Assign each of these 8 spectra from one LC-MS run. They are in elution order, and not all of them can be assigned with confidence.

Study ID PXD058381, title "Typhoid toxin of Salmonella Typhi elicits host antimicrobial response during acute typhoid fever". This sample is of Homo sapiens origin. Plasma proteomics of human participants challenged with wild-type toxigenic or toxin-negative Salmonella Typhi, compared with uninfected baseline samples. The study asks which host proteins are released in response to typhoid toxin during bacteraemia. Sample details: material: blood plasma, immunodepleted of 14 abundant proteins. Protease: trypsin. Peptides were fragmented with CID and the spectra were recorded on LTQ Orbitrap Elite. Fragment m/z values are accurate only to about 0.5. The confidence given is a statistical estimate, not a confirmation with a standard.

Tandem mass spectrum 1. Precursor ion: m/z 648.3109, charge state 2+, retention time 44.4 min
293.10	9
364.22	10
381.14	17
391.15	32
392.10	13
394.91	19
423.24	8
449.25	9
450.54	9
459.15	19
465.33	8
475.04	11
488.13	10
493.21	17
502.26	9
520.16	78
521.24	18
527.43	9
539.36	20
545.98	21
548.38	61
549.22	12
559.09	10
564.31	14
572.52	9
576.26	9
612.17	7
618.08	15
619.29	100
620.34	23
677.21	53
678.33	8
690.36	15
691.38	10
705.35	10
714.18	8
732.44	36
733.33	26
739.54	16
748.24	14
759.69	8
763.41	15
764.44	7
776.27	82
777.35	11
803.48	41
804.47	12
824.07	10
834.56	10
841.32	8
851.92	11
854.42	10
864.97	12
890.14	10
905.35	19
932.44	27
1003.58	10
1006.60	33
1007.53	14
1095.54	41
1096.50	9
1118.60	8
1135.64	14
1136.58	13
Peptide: AQ(deam)YEALVETN(deam)R
Confidence: 0.95
Modifications: deamidation on Q2 and deamidation on N10
Error: +2.4 ppm
Intensity explained: 62%
Measured neutral mass: 1294.607 Da
Peak labels:
391.15 → y3
520.16 → y4
619.29 → y5
732.44 → y6
803.48 → y7
932.44 → y8
1095.54 → y9
548.38 → y9^2
364.22 → b3
493.21 → b4
564.31 → b5
677.21 → b6
776.27 → b7
905.35 → b8
1006.60 → b9
502.26 → y4-H2O
475.04 → b4-H2O
465.33 → a4
521.24 → y4 isotope
620.34 → y5 isotope
678.33 → b6 isotope
777.35 → b7 isotope
804.47 → y7 isotope
1007.53 → b9 isotope
1096.50 → y9 isotope

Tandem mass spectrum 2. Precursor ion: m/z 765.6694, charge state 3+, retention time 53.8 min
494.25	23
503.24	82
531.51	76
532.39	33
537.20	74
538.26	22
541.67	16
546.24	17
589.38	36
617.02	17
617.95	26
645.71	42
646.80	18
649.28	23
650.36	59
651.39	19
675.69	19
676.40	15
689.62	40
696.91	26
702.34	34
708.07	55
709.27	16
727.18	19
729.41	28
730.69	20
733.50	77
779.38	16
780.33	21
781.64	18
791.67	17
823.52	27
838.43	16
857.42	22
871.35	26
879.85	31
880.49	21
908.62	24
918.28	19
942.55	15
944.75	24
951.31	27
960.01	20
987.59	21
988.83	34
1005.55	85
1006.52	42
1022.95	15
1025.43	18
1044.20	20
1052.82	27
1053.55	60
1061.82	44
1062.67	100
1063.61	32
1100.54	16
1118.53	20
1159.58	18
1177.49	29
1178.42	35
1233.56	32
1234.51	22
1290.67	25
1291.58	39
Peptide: not identified
Measured neutral mass: 2293.986 Da

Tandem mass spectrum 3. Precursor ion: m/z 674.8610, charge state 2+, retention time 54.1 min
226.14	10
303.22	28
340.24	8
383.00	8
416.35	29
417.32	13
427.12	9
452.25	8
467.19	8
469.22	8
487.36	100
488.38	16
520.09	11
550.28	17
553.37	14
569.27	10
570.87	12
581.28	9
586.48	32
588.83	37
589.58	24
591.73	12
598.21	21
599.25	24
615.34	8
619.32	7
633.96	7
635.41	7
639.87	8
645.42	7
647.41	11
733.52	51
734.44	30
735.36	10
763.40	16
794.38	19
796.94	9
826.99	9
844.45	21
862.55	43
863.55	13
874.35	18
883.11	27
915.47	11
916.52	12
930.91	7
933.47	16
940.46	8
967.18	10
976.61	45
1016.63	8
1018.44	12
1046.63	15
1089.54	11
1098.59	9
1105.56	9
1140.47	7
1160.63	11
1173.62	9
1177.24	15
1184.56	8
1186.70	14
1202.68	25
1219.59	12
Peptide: ATAENEFVALK(fo)K
Confidence: 0.85
Modifications: formylation on K11
Error: +3.0 ppm
Intensity explained: 60%
Measured neutral mass: 1347.707 Da
Peak labels:
303.22 → y2
416.35 → y3
487.36 → y4
586.48 → y5
733.52 → y6
862.55 → y7
976.61 → y8
1105.56 → y9
553.37 → y9^2
588.83 → y10^2
763.40 → b7
933.47 → b9
1046.63 → b10
1202.68 → b11
226.14 → b3-H2O
469.22 → b5-H2O
598.21 → b6-H2O
599.25 → b6-NH3
844.45 → b8-H2O
915.47 → b9-H2O
916.52 → b9-NH3
1184.56 → b11-H2O
488.38 → y4 isotope
734.44 → y6 isotope
863.55 → y7 isotope

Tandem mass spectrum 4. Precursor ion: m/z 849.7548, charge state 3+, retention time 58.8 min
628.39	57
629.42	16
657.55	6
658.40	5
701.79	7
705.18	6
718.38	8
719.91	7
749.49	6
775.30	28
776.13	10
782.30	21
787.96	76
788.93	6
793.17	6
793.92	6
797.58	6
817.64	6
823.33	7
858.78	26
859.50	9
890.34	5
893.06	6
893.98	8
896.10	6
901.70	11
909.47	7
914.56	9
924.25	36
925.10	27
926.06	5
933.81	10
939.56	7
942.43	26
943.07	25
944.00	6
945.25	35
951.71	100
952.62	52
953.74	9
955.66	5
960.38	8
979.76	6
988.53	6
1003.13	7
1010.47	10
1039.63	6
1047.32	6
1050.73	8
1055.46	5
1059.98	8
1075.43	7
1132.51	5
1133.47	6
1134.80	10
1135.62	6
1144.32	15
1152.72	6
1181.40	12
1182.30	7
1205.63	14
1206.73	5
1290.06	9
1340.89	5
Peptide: no confident match
Measured neutral mass: 2546.243 Da

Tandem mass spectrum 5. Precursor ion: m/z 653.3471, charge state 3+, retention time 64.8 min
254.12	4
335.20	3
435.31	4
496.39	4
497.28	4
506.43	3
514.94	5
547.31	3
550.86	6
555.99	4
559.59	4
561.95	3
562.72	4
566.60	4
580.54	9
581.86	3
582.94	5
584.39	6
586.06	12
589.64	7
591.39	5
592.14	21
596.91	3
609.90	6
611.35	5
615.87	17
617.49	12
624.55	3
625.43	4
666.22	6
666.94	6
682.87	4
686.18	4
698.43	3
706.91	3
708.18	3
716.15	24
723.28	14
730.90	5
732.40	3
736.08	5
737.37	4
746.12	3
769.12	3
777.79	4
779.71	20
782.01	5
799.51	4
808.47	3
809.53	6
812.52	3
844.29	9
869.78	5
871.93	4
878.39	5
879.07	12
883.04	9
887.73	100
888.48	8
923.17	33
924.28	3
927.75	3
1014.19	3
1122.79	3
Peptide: LASELN(deam)HVQEVLEGYKK
Confidence: 0.80
Other possibilities: LASELNHVQ(deam)EVLEGYKK (0.10)
Positional isomers that this scan does not fully resolve.
Measured neutral mass: 1957.019 Da
Peak labels (top candidate):
737.37 → y6
547.31 → y9^2
596.91 → y10^2
779.71 → y13^2
844.29 → y14^2
887.73 → y15^2
592.14 → y15^3
923.17 → y16^2
615.87 → y16^3
561.95 → b10^2
732.40 → b13^2
586.06 → y15-H2O^3
254.12 → b3-H2O
723.28 → y12^2 or b13-H2O^2

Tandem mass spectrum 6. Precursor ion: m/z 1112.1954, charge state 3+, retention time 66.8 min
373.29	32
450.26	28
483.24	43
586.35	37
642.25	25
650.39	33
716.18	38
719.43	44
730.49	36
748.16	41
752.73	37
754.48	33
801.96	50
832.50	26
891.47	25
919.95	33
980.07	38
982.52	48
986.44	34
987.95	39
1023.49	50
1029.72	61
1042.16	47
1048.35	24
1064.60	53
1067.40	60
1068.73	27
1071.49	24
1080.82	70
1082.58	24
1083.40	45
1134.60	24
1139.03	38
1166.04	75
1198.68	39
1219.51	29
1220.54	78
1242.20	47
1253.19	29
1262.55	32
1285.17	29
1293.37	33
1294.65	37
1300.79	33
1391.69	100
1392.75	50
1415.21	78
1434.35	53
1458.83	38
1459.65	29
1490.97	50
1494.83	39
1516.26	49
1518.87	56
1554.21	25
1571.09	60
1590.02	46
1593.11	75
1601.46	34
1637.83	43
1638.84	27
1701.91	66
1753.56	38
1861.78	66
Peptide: AEISFEDRKDGSC(cam)GVAYVVQEPGDYEVSVK via the M+1 peak
Confidence: 0.45
Measured neutral mass: 3333.564 Da (M+1 peak)
Peak labels:
891.47 → y16^2
919.95 → y17^2
1219.51 → b22^2
832.50 → b23^3
1082.58 → y29-H2O^3 or y29-NH3^3

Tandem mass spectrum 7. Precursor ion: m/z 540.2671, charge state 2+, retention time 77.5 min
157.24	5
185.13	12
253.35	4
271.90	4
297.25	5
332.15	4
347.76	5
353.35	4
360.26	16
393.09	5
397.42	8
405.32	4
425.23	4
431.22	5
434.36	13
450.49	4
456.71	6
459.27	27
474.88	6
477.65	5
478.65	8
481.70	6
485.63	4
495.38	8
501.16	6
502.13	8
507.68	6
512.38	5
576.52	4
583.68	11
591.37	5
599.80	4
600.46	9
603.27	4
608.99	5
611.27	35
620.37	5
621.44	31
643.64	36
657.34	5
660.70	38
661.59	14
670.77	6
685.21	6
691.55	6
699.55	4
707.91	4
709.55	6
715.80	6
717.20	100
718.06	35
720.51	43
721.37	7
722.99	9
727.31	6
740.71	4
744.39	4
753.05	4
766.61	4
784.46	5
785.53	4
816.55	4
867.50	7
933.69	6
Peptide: (fo)-ALFVSEEEK
Confidence: 0.85
Modifications: formylation on the N-terminus
Error: +1.3 ppm
Intensity explained: 26%
Measured neutral mass: 1078.520 Da
Peak labels:
405.32 → y3
621.44 → y5
720.51 → y6
867.50 → y7
434.36 → y7^2
360.26 → b3
459.27 → b4
933.69 → b8
603.27 → y5-H2O
657.34 → b6-H2O
185.13 → a2
721.37 → y6 isotope

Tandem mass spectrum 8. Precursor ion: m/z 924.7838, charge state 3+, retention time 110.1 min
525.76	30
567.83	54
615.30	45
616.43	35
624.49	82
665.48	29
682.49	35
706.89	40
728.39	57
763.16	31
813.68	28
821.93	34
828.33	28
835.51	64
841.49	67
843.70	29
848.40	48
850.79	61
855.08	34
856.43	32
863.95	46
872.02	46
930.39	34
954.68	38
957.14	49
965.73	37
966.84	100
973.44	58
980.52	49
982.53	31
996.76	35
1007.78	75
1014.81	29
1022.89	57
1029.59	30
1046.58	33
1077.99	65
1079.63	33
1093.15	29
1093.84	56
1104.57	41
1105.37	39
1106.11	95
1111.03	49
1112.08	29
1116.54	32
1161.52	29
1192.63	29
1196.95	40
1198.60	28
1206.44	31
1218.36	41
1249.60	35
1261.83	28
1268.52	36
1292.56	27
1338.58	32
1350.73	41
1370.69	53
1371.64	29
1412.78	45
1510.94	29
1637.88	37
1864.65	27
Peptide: VPVDPATYGQ(deam)FYGGDSYIILYNYR
Confidence: 0.45
Other possibilities: VPVDPATYGQFYGGDSYIILYNYR via the M+1 peak (0.40)
Deamidation and a 13C precursor both add about 1 Da.
Measured neutral mass: 2771.330 Da
Peak labels (top candidate):
615.30 → y4
728.39 → y5
841.49 → y6
954.68 → y7
965.73 → y16^2
843.70 → b8
1029.59 → b10
828.33 → b16^2
966.84 → b18^2
1022.89 → b19^2
1079.63 → b20^2
1161.52 → b21^2
1218.36 → b22^2